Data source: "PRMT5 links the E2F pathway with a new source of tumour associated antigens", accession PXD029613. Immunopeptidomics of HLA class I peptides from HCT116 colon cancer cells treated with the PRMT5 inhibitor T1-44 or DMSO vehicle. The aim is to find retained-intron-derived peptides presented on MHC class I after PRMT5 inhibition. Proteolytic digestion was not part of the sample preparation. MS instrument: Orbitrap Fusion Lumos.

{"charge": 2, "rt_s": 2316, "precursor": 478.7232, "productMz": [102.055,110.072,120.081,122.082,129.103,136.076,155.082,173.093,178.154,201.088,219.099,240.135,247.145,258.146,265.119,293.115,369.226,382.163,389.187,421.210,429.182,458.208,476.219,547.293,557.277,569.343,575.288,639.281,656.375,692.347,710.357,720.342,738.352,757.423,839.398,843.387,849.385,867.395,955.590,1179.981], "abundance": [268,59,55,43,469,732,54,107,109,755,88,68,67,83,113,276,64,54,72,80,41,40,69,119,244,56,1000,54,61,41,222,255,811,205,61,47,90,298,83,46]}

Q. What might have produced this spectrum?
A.
1) KEMSVYEA (99%)

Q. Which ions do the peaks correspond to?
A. 575.29 [b_5], 738.35 [b_6], 201.09 [y_2-H2O], 136.08 [immonium Y], 867.40 [b_7], 293.12 [internal YE], 102.06 [immonium E], 720.34 [b_6-H2O], 557.28 [b_5-H2O], 710.36 [a_6], 547.29 [a_5], 265.12 [internal YE-CO], 849.39 [b_7-H2O], 219.10 [y_2], 258.15 [b_2], 389.19 [b_3], 476.22 [b_4], 240.14 [b_2-H2O], 839.40 [a_7], 382.16 [y_3], 458.21 [b_4-H2O]